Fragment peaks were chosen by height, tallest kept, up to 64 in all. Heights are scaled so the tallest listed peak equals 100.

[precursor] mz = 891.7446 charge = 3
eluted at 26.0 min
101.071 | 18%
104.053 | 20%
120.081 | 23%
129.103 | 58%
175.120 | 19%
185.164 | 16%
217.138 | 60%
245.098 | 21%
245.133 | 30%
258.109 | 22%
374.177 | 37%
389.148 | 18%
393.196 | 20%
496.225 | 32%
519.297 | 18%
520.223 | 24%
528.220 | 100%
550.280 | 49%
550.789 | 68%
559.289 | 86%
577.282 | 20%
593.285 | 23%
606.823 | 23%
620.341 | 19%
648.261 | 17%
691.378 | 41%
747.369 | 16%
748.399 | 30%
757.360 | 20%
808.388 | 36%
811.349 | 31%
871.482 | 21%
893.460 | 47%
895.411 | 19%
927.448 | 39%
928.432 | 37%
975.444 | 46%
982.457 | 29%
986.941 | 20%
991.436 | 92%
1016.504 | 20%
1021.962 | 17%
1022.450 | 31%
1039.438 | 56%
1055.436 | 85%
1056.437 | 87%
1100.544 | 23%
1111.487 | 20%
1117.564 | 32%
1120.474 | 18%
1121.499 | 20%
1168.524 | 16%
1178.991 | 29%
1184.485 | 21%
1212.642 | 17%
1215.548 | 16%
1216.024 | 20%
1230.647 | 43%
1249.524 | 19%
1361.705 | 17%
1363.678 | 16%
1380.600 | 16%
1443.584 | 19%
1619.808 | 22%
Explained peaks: y1 +R at 175.120, y3 +AM[+15.9949] at 393.196, y7 at 811.349, y9 +PM[+15.9949] at 1055.436, y9^2 at 528.220, y10 +E at 1184.485, y12 +MQ at 1443.584, b5 at 519.297, b6 +T at 620.341, b7 +A at 691.378, b8 +G at 748.399, b11 +PGN at 1016.504, b12 +T at 1117.564, b12^2 at 559.289, b13 +L at 1230.647, b14 +M at 1361.705, b19^2 at 975.444, y9-64 at 991.436, y9-64^2 at 496.225, y10-64 at 1120.474, y11-17^2 at 648.261, b12-17 at 1100.544, b12-18^2 at 550.280, b13-18 at 1212.642, b13-18^2 at 606.823, internal LM-28 at 217.138, internal PM[+15.9949] at 245.098, internal LM at 245.133, internal QE at 258.109, internal MQE at 389.148, immonium Q at 101.071, immonium M at 104.053, immonium F at 120.081, y9 13C at 1056.437
Top hit: KAFTATAGPGNTLMQEPM[+15.9949]SMAEAM[+15.9949]R
How sure: 0.60
Other candidates: KAFTATAGPGNTLMQEPM[+15.9949]SM[+15.9949]AEAMR - 0.35
Measured neutral mass: 2672.212 Da

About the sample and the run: This sample is of Desulfofundulus sp. TPOSR origin. Sample conditions: strain: TPOSR (DSM 110707); genome: GCF_011393055.1; material: cells; treatment: lactate (20 mM) as electron donor; time: mid-exponential phase. The peptides come from proteins digested with trypsin. The measurements used Orbitrap Exploris 480 as the mass spectrometer and HCD for fragmentation.